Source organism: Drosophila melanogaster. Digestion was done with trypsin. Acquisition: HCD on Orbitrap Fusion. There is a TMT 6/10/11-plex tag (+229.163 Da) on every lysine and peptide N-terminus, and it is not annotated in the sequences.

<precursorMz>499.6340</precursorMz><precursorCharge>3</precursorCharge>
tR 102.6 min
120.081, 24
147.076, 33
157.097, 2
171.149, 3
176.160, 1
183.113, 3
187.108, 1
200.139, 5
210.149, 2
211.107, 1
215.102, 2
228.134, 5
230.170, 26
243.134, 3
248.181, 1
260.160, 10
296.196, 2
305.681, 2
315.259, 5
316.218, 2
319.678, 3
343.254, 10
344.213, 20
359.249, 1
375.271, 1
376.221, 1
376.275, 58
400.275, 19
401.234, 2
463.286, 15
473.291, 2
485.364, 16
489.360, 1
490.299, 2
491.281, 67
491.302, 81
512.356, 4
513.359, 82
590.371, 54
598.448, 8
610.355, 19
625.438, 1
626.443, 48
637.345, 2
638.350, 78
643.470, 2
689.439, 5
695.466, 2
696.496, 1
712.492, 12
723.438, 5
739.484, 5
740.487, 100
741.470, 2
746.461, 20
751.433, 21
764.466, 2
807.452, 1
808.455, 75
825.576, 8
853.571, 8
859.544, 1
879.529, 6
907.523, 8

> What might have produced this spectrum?
NFFIGVVDK (99%)

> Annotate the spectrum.
376.28: y1; 491.30: y2; 590.37: y3; 689.44: y4; 746.46: y5; 859.54: y6; 344.21: b1; 491.28: b2; 638.35: b3; 751.43: b4; 808.46: b5; 907.52: b6; 359.25: y1-17; 473.29: y2-18; 316.22: a1; 463.29: a2; 610.36: a3; 723.44: a4; 879.53: a6; 157.10: internal GV; 187.11: internal VD-28; 215.10: internal VD; 120.08: immonium F; 230.17: whole tag